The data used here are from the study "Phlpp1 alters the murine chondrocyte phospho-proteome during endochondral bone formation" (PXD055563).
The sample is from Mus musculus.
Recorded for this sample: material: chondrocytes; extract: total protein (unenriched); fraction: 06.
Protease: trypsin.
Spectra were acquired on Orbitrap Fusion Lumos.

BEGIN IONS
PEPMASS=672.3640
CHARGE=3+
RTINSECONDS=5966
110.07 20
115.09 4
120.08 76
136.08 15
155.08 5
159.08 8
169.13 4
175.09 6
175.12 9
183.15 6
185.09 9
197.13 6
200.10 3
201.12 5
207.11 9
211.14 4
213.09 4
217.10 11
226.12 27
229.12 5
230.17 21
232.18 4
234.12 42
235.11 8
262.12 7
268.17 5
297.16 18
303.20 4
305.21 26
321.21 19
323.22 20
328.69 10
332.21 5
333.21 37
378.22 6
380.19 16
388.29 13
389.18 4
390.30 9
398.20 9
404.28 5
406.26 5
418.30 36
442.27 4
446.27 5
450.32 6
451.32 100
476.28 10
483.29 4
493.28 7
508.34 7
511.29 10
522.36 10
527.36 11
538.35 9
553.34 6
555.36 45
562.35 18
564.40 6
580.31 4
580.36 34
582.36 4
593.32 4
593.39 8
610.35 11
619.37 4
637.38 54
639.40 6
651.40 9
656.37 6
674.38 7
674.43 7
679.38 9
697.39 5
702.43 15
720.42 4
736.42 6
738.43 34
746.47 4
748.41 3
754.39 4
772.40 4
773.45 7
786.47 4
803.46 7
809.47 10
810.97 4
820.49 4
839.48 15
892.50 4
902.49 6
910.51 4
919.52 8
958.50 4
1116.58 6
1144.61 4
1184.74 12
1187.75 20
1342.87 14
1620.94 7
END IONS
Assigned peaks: 120.08 [immonium F], 234.12 [a2], 262.12 [b2], 297.16 [internal PQA], 305.21 [intact tag], 398.20 [internal PQAT], 451.32 [y1], 511.29 [internal PQATL], 562.35 [y2-H2O], 580.36 [y2], 610.35 [internal PQATLV], 619.37 [y3-H2O], 637.38 [y3], 720.42 [y4-H2O], 738.43 [y4], 754.39 [b7-H2O], 772.40 [b7], 839.48 [y5], 892.50 [y6-H2O], 910.51 [y6], 958.50 [b9], 1144.61 [y8]
Candidate peptides: {"NFPQATLVSFATTGEK(tmtpro)": "99%"}
Modified residues: a TMTpro tag on K16
Elemental formula: C85[13C]7H144N20[15N]2O28
Monoisotopic mass: 2014.0696 Da
Intensity explained: 40%
Backbone bonds with an ion: 10 of 15
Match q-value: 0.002
Residues the ladder does not order: N1-F2, P3-L7